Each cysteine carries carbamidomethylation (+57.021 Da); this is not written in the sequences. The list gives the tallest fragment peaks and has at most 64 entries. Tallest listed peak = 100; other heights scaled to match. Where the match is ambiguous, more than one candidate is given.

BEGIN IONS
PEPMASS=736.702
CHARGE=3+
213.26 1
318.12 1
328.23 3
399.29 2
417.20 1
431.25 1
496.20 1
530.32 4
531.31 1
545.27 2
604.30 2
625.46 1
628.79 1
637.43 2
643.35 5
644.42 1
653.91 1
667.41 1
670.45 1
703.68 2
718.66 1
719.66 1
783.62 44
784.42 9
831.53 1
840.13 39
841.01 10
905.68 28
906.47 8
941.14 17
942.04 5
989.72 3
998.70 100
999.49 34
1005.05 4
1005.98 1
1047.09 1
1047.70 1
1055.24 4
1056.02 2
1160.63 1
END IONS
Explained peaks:
| m/z | ion |
|---|---|
| 783.62 | y13^2 |
| 840.13 | y14^2 +L |
| 941.14 | y16^2 +AM |
| 998.70 | y17^2 +D |
| 1055.24 | y18^2 +L |
| 328.23 | b3 +VLD |
| 643.35 | b6 +AML |
| 989.72 | y17-H2O^2 |
| 905.68 | y15^2 or b16^2 |
| 644.42 | b6 M+1 |
Proposed peptides:
1. VLDAMLPYFVTQYGNPHSR | probable
Mods: none
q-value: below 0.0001

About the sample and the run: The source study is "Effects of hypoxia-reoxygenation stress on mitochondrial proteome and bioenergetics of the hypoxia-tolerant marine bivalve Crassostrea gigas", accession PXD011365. The sample derives from Magallana gigas. Recorded for this sample: material: gill mitochondria; extract: phosphoprotein-enriched mitochondrial proteins. The peptides result from digestion with trypsin. MS2 resolution: low (0.5 m/z tolerance).